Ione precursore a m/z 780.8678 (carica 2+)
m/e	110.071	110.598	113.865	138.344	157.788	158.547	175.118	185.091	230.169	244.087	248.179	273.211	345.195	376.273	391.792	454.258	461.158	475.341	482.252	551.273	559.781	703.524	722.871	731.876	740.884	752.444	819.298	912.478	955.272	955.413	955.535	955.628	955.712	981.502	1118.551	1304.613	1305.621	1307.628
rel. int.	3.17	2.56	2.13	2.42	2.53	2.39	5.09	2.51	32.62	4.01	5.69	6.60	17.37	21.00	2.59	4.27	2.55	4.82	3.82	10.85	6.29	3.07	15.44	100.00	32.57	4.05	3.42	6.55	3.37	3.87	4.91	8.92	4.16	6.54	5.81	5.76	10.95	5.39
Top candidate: (tmt)-DHS(ph)C(cam)GGYVK(tmt) (prob. 99%)
PTMs: a TMT 6/10/11-plex tag on the N-terminus, phosphorylation on S3, carbamidomethylation on C4 and a TMT 6/10/11-plex tag on K9 | Molecular formula: C58[13C]8H104N15[15N]2O22PS | Calculated mass: 1559.7209 Da | Precursor mass error: +0.1 ppm | Share of listed intensity explained: 61% | From protein: Fungal lipase-type domain-containing protein (CHLRE_09g390615v5, A0A2K3DE56) | Taxon: Chlamydomonas reinhardtii | Neutral mass: 1559.721 Da | Order taken from the database: G5-Y7
Peaks accounted for: {"imm(H)": 110.071, "cleaved tag": 230.169, "b(1)": 345.195, "y(1)": 376.273, "a(2)": 454.258, "y(2)": 475.341, "b(2)": 482.252, "b(3)-H3PO4": 551.273, "y(8)-H3PO4++": 559.781, "prec-H3PO4++": 731.876, "y(5)": 752.444, "y(6)": 912.478, "y(7)-H3PO4": 981.502, "y(8)-H3PO4": 1118.551}

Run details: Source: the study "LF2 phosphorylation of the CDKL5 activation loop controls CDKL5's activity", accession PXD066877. Species sampled: Chlamydomonas reinhardtii. The sample: method: TMT 6-plex, Q Exactive Plus. Digest: trypsin. Fragmentation technique: HCD.